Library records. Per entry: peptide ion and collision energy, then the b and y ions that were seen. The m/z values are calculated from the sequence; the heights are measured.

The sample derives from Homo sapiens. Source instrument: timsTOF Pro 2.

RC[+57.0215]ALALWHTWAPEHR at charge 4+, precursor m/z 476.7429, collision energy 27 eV
-----
269.640 Th, 0.38 y4(2+)
312.178 Th, 0.10 y2
317.139 Th, 0.10 b2
388.176 Th, 0.43 b3
441.220 Th, 0.24 y3
501.260 Th, 0.22 b4
538.273 Th, 1.00 y4
555.287 Th, 0.25 b9(2+)
572.297 Th, 0.69 b5
609.310 Th, 0.31 y5
610.291 Th, 0.82 y9(2+)
648.327 Th, 0.28 b10(2+)
666.833 Th, 0.61 y10(2+)
683.846 Th, 0.52 b11(2+)
685.381 Th, 0.48 b6
795.390 Th, 0.78 y6
871.461 Th, 0.28 b7
896.437 Th, 0.71 y7
1033.496 Th, 0.46 y8
-----

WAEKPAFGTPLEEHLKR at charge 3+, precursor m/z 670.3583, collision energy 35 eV
-----
258.124 Th, 0.99 b2
303.214 Th, 0.38 y2
341.703 Th, 0.83 y5(2+)
387.166 Th, 0.54 b3
406.225 Th, 0.67 y6(2+)
416.298 Th, 0.57 y3
444.224 Th, 0.30 b8(2+)
462.767 Th, 0.79 y7(2+)
511.293 Th, 0.72 y8(2+)
515.261 Th, 0.78 b4
553.357 Th, 0.80 y4
561.817 Th, 0.83 y9(2+)
590.328 Th, 0.44 y10(2+)
612.314 Th, 0.12 b5
663.862 Th, 0.30 y11(2+)
682.399 Th, 0.77 y5
683.351 Th, 0.12 b6
699.380 Th, 0.58 y12(2+)
747.907 Th, 0.65 y13(2+)
811.442 Th, 0.88 y6
811.954 Th, 1.00 y14(2+)
830.420 Th, 0.78 b7
876.476 Th, 0.12 y15(2+)
887.441 Th, 0.68 b8
917.978 Th, 0.27 b16(2+)
924.526 Th, 0.46 y7
988.489 Th, 0.15 b9
1021.579 Th, 0.30 y8
1122.627 Th, 0.31 y9
1179.648 Th, 0.28 y10
1326.716 Th, 0.91 y11
1494.806 Th, 0.12 y13
-----

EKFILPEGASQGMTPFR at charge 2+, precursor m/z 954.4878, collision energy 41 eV
-----
405.213 Th, 0.38 b3
419.240 Th, 0.17 y3
518.297 Th, 0.57 b4
520.288 Th, 0.63 y4
631.381 Th, 0.77 b5
728.434 Th, 0.43 b6
923.440 Th, 0.89 y8
1051.499 Th, 0.15 y10
1180.542 Th, 0.42 y11
1277.594 Th, 0.71 y12
1390.678 Th, 1.00 y13
1489.736 Th, 0.86 b14
1503.762 Th, 0.15 y14
-----

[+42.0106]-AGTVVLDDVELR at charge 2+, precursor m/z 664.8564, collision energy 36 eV
-----
272.124 Th, 0.52 b3
288.203 Th, 0.69 y2
371.193 Th, 0.64 b4
417.246 Th, 0.70 y3
470.261 Th, 0.18 b5
516.314 Th, 0.28 y4
631.341 Th, 0.38 y5
746.368 Th, 0.63 y6
859.452 Th, 0.87 y7
958.520 Th, 1.00 y8
1057.589 Th, 0.33 y9
1215.658 Th, 0.18 y11
-----

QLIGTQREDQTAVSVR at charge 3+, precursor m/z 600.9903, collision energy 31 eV
-----
460.288 Th, 0.75 y4
531.325 Th, 0.25 y5
632.373 Th, 0.22 y6
644.834 Th, 0.39 y11(2+)
695.358 Th, 0.39 y12(2+)
723.868 Th, 1.00 y13(2+)
760.431 Th, 0.48 y7
780.410 Th, 0.76 y14(2+)
875.458 Th, 0.21 y8
-----

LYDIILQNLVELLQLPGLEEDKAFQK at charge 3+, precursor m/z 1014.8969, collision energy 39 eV
-----
277.155 Th, 0.24 b2
392.182 Th, 0.80 b3
505.266 Th, 0.82 b4
618.350 Th, 0.93 b5
631.325 Th, 1.00 y11(2+)
687.867 Th, 0.25 y12(2+)
731.434 Th, 0.42 b6
751.896 Th, 0.61 y13(2+)
859.492 Th, 0.36 b7
864.980 Th, 0.12 y15(2+)
1035.578 Th, 0.35 y18(2+)
1092.599 Th, 0.73 y19(2+)
1156.628 Th, 0.43 y20(2+)
1213.171 Th, 0.52 y21(2+)
1261.642 Th, 0.13 y11
1269.713 Th, 0.60 y22(2+)
1326.255 Th, 0.25 y23(2+)
1383.768 Th, 0.33 y24(2+)
1384.760 Th, 0.11 b24(2+)
1448.789 Th, 0.60 b25(2+)
-----

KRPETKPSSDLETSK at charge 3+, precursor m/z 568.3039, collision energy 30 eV
-----
147.113 Th, 0.49 y1
234.145 Th, 0.14 y2
285.203 Th, 0.18 b2
289.163 Th, 0.15 y5(2+)
335.193 Th, 0.07 y3
419.251 Th, 0.30 b7(2+)
462.767 Th, 0.16 b8(2+)
464.235 Th, 0.12 y4
482.235 Th, 1.00 y9(2+)
506.283 Th, 0.25 b9(2+)
511.299 Th, 0.33 b4
546.283 Th, 0.29 y10(2+)
563.796 Th, 0.22 b10(2+)
577.319 Th, 0.06 y5
596.806 Th, 0.38 y11(2+)
612.346 Th, 0.38 b5
620.338 Th, 0.45 b11(2+)
684.859 Th, 0.15 b12(2+)
692.346 Th, 0.32 y6
735.383 Th, 0.23 b13(2+)
740.441 Th, 0.60 b6
778.899 Th, 0.14 b14(2+)
779.378 Th, 0.45 y7
787.905 Th, 0.14 y14(2+)
866.410 Th, 0.15 y8
963.463 Th, 0.21 y9
1239.669 Th, 0.06 b11
-----

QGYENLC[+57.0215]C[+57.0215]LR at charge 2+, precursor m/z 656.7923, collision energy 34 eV
-----
448.234 Th, 0.97 y3
608.264 Th, 1.00 y4
721.348 Th, 0.55 y5
835.391 Th, 0.64 y6
964.434 Th, 0.15 y7
-----

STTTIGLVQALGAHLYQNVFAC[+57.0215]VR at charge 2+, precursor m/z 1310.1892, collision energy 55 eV
-----
561.288 Th, 0.64 b6
1406.700 Th, 0.97 y11
1534.758 Th, 0.31 y13
1626.885 Th, 0.67 b16
1647.842 Th, 1.00 y14
-----

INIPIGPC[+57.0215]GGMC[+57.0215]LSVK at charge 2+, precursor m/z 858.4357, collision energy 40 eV
-----
228.134 Th, 0.33 b2
341.218 Th, 0.52 b3
438.271 Th, 0.84 b4
606.328 Th, 0.63 y5
851.411 Th, 1.00 y8
979.503 Th, 0.18 b10
1011.442 Th, 0.48 y9
1108.495 Th, 0.14 y10
1165.516 Th, 0.85 y11
1375.653 Th, 0.52 y13
-----

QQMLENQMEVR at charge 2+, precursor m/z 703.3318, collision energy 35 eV
-----
257.124 Th, 0.33 b2
388.165 Th, 0.99 b3
403.230 Th, 0.70 y3
501.249 Th, 0.53 b4
534.270 Th, 0.53 y4
630.292 Th, 0.41 b5
662.329 Th, 1.00 y5
776.372 Th, 0.16 y6
905.415 Th, 0.95 y7
1018.499 Th, 0.54 y8
1149.539 Th, 0.62 y9
1277.598 Th, 0.60 y10
-----

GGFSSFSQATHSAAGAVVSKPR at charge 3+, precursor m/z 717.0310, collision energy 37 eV
-----
262.119 Th, 0.89 b3
272.172 Th, 0.48 y2
349.151 Th, 1.00 b4
400.267 Th, 0.14 y3
436.183 Th, 0.75 b5
487.299 Th, 0.53 y4
583.251 Th, 0.79 b6
586.367 Th, 0.62 y5
590.333 Th, 0.18 y12(2+)
633.281 Th, 0.15 b13(2+)
640.857 Th, 0.64 y13(2+)
676.376 Th, 0.48 y14(2+)
685.436 Th, 0.36 y6
740.405 Th, 0.51 y15(2+)
783.921 Th, 1.00 y16(2+)
798.342 Th, 0.29 b8
813.494 Th, 0.69 y8
857.455 Th, 0.62 y17(2+)
884.531 Th, 0.51 y9
900.971 Th, 0.16 y18(2+)
944.487 Th, 0.19 y19(2+)
1042.600 Th, 0.15 y11
1179.659 Th, 0.19 y12
1280.707 Th, 0.56 y13
1351.744 Th, 0.15 y14
-----

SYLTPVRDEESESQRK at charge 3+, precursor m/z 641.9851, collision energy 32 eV
-----
251.103 Th, 0.29 b2
259.656 Th, 0.62 y4(2+)
303.214 Th, 0.08 y2
364.187 Th, 0.23 b3
432.215 Th, 0.61 y7(2+)
465.234 Th, 0.28 b4
518.305 Th, 0.37 y4
647.347 Th, 0.45 y5
681.834 Th, 0.42 y11(2+)
730.360 Th, 1.00 y12(2+)
734.379 Th, 0.34 y6
780.884 Th, 0.77 y13(2+)
837.426 Th, 0.29 y14(2+)
918.958 Th, 0.71 y15(2+)
932.484 Th, 0.12 b8
-----